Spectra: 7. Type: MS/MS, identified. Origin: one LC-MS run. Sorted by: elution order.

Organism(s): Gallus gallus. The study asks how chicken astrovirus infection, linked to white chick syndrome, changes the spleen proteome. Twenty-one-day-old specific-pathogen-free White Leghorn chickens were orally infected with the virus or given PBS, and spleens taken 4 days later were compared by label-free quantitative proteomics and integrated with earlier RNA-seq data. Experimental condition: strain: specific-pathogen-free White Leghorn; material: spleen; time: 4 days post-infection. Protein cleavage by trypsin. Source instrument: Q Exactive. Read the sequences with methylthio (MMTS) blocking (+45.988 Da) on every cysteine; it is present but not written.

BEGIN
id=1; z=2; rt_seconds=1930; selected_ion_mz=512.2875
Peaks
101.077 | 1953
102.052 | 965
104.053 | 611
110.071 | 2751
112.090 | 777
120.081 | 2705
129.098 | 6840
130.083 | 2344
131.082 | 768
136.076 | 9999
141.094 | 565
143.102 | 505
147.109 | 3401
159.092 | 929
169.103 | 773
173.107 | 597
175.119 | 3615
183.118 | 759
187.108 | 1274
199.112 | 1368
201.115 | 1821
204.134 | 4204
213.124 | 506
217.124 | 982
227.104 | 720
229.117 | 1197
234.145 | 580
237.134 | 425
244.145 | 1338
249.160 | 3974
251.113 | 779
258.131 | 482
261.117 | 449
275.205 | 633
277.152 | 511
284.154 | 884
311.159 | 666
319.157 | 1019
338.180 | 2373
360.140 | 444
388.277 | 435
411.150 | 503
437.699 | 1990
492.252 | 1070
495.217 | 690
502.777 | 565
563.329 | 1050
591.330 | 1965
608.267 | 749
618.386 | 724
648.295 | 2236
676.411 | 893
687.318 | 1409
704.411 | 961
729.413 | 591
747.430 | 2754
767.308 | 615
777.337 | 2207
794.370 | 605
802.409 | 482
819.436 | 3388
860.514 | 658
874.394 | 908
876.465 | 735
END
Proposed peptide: RATYVLDGK picked at isotope +1 (98%)
Fragment ions:
m/z 136.08: Imm-Y
m/z 187.11: y(2)-NH3
m/z 204.13: y(2)
m/z 319.16: y(3)
m/z 492.25: b(4)
m/z 502.78: parent-H2O 2+
m/z 563.33: a(5)
m/z 591.33: b(5)
m/z 676.41: a(6)
m/z 704.41: b(6)
m/z 802.41: b(7)-NH3
m/z 819.44: b(7)
m/z 876.47: b(8)

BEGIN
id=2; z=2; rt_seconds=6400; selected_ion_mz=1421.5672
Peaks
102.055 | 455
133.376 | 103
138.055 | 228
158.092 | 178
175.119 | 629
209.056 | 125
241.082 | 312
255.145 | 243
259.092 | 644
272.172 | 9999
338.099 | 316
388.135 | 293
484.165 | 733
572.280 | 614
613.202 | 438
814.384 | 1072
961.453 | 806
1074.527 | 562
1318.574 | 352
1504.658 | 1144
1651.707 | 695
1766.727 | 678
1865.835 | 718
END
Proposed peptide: ENEEEEDEADFGEEDLFNQQGDPR picked at isotope +1 (90%)
Fragment ions:
m/z 102.06: a(1)
m/z 158.09: y(1)-NH3
m/z 175.12: y(1)
m/z 241.08: EE-H2O internal
m/z 255.15: y(2)-NH3
m/z 259.09: EE internal
m/z 272.17: y(2)
m/z 388.14: EEE internal
m/z 484.17: b(4)-H2O
m/z 572.28: y(5)
m/z 613.20: b(5)-H2O
m/z 814.38: y(7)
m/z 961.45: y(8)
m/z 1074.53: y(9)
m/z 1504.66: y(13)
m/z 1651.71: y(14)
m/z 1766.73: y(15)

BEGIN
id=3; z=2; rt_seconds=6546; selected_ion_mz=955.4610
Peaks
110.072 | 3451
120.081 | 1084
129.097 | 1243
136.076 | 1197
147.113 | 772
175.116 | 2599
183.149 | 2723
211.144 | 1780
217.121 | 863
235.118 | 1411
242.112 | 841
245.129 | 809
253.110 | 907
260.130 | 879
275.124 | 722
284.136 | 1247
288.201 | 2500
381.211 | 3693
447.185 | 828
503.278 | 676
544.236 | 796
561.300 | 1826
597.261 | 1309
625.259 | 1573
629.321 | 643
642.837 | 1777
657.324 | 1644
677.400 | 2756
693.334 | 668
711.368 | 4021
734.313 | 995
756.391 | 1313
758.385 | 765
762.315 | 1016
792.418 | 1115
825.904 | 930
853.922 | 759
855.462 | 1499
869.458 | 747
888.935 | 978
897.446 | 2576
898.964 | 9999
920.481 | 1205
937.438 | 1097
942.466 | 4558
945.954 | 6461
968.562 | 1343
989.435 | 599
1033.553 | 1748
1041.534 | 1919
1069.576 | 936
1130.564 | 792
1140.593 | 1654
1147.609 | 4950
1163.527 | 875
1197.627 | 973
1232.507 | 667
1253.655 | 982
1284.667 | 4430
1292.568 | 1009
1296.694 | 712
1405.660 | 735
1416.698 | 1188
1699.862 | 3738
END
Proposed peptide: DSGLDHHNLQDFIELR picked at isotope +1 (99%)
Fragment ions:
m/z 110.07: Imm-H
m/z 120.08: Imm-F
m/z 175.12: y(1)
m/z 275.12: HH internal
m/z 288.20: y(2)
m/z 597.26: a(6)
m/z 625.26: b(6)
m/z 642.84: y(10) 2+
m/z 677.40: y(5)
m/z 711.37: y(11) 2+
m/z 762.32: b(7)
m/z 792.42: y(6)
m/z 853.92: y(14) 2+
m/z 888.94: y(15)-NH3 2+
m/z 897.45: y(15) 2+
m/z 920.48: y(7)
m/z 945.95: parent-H2O 2+
m/z 989.44: b(9)
m/z 1033.55: y(8)
m/z 1130.56: y(9)-NH3
m/z 1147.61: y(9)
m/z 1232.51: b(11)
m/z 1284.67: y(10)

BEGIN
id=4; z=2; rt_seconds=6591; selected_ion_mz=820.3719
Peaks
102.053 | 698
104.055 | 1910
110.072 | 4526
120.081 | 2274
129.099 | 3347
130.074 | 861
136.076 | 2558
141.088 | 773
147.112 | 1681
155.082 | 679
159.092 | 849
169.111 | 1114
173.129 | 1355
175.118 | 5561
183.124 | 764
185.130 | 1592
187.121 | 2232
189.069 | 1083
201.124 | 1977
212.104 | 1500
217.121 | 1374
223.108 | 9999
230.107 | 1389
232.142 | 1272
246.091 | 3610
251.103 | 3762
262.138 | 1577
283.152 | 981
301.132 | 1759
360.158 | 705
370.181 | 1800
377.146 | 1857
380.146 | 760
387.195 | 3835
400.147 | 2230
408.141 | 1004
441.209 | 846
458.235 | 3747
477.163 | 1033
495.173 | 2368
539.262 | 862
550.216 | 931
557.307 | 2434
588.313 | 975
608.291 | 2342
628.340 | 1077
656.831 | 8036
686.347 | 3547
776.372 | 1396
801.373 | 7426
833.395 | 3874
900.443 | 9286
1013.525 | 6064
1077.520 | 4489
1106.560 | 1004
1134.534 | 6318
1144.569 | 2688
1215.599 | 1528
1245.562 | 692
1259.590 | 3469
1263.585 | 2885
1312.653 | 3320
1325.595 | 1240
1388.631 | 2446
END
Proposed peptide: SYEDMLVDEVAPDR picked at isotope +1 (99%)
Fragment ions:
m/z 102.05: Imm-E
m/z 104.06: Imm-M
m/z 136.08: Imm-Y
m/z 175.12: y(1)
m/z 223.11: a(2)
m/z 251.10: b(2)
m/z 360.16: DML internal
m/z 380.15: b(3)
m/z 387.20: y(3)
m/z 408.14: YED internal
m/z 441.21: y(4)-NH3
m/z 458.24: y(4)
m/z 477.16: b(4)-H2O
m/z 495.17: b(4)
m/z 557.31: y(5)
m/z 686.35: y(6)
m/z 801.37: y(7)
m/z 900.44: y(8)
m/z 1013.53: y(9)
m/z 1144.57: y(10)
m/z 1259.59: y(11)
m/z 1388.63: y(12)

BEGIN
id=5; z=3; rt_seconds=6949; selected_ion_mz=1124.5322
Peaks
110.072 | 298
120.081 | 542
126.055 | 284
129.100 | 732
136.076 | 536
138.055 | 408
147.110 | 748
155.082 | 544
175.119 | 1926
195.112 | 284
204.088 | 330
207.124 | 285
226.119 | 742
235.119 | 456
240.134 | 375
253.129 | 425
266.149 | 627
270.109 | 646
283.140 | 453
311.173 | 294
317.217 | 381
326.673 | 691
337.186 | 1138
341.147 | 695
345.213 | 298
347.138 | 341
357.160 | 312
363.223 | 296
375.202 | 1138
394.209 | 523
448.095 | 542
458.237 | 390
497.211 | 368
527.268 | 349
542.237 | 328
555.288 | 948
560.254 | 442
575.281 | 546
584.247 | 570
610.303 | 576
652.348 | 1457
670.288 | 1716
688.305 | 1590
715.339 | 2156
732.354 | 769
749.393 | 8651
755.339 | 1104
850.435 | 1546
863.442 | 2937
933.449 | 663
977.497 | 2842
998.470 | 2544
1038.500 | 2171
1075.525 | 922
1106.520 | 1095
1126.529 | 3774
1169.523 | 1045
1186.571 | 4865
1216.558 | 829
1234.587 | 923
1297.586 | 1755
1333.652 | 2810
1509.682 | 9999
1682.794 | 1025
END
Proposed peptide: GAMGGTNVPAAAPPAAGPGAMIPDGAMGMTPPPPADR picked at isotope +2 (90%)
Fragment ions:
m/z 155.08: GP internal
m/z 175.12: y(1)
m/z 195.11: PP internal
m/z 226.12: AGP internal
m/z 240.13: PAA internal
m/z 266.15: APP internal
m/z 270.11: PDG internal
m/z 283.14: AGPG internal
m/z 311.17: NVP internal
m/z 326.67: y(6) 2+
m/z 337.19: AAPP internal
m/z 341.15: PDGA internal
m/z 347.14: MGGT internal
m/z 357.16: PGAM internal
m/z 375.20: y(7) 2+
m/z 394.21: PPAAG internal
m/z 458.24: y(4)
m/z 555.29: y(5)
m/z 575.28: PPPPAD internal
m/z 652.35: y(6)
m/z 670.29: b(8)-H2O
m/z 688.31: b(8)
m/z 732.35: y(7)-NH3
m/z 749.39: y(7)
m/z 755.34: y(15) 2+
m/z 850.44: y(8)
m/z 998.47: b(12)
m/z 1038.50: y(10)
m/z 1169.52: y(11)
m/z 1186.57: y(25) 2+
m/z 1297.59: y(13)
m/z 1509.68: y(15)

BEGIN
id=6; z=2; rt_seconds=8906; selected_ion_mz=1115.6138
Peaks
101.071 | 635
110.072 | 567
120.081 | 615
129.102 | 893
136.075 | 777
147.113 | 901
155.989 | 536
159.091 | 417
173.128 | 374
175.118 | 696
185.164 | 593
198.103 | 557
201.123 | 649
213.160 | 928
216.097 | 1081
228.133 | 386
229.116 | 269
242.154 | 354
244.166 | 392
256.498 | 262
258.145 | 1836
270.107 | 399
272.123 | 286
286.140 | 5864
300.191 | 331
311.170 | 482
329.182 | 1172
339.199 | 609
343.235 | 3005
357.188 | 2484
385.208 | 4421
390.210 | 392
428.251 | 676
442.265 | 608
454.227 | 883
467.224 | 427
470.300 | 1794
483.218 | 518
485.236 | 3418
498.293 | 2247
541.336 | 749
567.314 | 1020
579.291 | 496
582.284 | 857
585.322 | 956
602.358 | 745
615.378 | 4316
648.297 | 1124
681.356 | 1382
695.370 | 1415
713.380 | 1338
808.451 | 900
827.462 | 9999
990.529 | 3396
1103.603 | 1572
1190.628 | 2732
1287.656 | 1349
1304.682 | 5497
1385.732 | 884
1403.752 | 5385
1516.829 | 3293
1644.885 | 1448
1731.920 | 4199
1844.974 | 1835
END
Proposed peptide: N[Deamidated]GIVLSQLVNSLYPDGSKPVK picked at isotope +1 (90%)
Fragment ions:
m/z 101.07: Imm-Q
m/z 129.10: y(1)-H2O
m/z 136.08: Imm-Y
m/z 147.11: y(1)
m/z 173.13: LS-CO internal
m/z 185.16: IV-CO internal
m/z 201.12: LS internal
m/z 213.16: IV internal
m/z 216.10: SQ internal
m/z 258.15: a(3)
m/z 270.11: PDG internal
m/z 286.14: b(3)
m/z 300.19: VLS internal
m/z 311.17: LSQ-H2O internal
m/z 329.18: LSQ internal
m/z 343.24: y(3)
m/z 385.21: b(4)
m/z 428.25: VLSQ internal
m/z 442.27: LSQL internal
m/z 485.24: PDGSK internal
m/z 498.29: b(5)
m/z 541.34: y(5)-NH3
m/z 567.31: b(6)-H2O
m/z 582.28: PDGSKP internal
m/z 585.32: b(6)
m/z 615.38: y(6)
m/z 695.37: b(7)-H2O
m/z 713.38: b(7)
m/z 808.45: b(8)-H2O
m/z 827.46: y(8)
m/z 990.53: y(9)
m/z 1103.60: y(10)
m/z 1190.63: y(11)
m/z 1287.66: y(12)-NH3
m/z 1304.68: y(12)
m/z 1385.73: b(13)-NH3
m/z 1403.75: y(13)
m/z 1516.83: y(14)
m/z 1644.89: y(15)
m/z 1731.92: y(16)

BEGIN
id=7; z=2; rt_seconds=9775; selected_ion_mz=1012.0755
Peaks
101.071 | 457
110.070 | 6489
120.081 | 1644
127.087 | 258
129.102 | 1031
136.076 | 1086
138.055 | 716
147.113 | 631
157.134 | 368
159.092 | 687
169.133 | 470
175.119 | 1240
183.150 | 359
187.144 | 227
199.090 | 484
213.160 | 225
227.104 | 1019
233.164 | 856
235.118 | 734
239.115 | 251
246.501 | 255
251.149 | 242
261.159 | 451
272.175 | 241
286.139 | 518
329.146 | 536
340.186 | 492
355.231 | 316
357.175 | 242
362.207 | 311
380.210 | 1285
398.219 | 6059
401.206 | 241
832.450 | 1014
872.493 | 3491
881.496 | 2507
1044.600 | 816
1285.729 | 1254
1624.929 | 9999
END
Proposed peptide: FIHPEILQLVSLINTER picked at isotope +1 (90%)
Fragment ions:
m/z 101.07: Imm-Q
m/z 110.07: Imm-H
m/z 120.08: Imm-F
m/z 175.12: y(1)
m/z 213.16: LV internal
m/z 227.10: PE internal
m/z 233.16: a(2)
m/z 235.12: HP internal
m/z 251.15: IH internal
m/z 261.16: b(2)
m/z 340.19: PEI internal
m/z 355.23: ILQ internal
m/z 380.21: b(3)-H2O
m/z 398.22: b(3)
m/z 832.45: y(7)
m/z 872.49: y(15)-H2O 2+
m/z 881.50: y(15) 2+
m/z 1044.60: y(9)
m/z 1285.73: y(11)
m/z 1624.93: y(14)